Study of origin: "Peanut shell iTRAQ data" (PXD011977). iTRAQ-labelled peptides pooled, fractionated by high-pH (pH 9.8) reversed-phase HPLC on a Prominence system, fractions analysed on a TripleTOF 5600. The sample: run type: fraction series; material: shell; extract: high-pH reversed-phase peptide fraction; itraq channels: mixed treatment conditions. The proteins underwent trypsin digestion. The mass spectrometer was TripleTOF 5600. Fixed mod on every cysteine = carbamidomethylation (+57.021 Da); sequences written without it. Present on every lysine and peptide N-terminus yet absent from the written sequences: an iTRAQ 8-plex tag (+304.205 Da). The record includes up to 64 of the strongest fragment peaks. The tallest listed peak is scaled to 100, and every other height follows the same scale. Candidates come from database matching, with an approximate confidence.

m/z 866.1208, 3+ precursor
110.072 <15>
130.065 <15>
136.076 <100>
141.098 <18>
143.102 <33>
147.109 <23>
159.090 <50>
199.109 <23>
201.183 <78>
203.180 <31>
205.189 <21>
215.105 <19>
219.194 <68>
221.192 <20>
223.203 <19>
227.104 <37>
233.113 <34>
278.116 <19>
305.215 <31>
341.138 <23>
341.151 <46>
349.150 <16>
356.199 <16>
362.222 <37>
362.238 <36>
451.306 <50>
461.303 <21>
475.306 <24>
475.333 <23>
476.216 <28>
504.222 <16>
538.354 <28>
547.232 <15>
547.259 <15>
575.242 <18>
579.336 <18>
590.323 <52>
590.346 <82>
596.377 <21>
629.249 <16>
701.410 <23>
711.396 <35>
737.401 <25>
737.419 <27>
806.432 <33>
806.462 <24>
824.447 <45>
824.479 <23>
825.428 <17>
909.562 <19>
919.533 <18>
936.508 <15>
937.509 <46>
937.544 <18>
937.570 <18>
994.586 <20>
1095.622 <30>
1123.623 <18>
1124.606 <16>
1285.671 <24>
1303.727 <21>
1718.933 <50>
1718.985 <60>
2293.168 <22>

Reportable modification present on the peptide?
Modifications to report: none.

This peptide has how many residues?
It has 17 residues.

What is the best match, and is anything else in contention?
- GIDFSLWYKPENYAADV (very high)

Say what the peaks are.
imm(Y)	136.076
imm(W)	159.090
y2-H2O	215.105
y2	233.113
whole tag	305.215
int PEN	341.151
b1	362.238
b3	590.346
b4	737.419
b5-H2O	806.432
b5	824.447
b6-H2O	919.533
b6	937.544
a7	1095.622
b7	1123.623
b9	1718.985
b14	2293.168

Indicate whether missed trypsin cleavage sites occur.
No.

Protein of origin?
Inositol-1-monophosphatase (Ahy_B03g066265, A0A445A3U1), residues 349 to 365; it is shared, with other genes numbering 1.

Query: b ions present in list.
b1, b3, b4, b5, b6, b7, b9 and b14.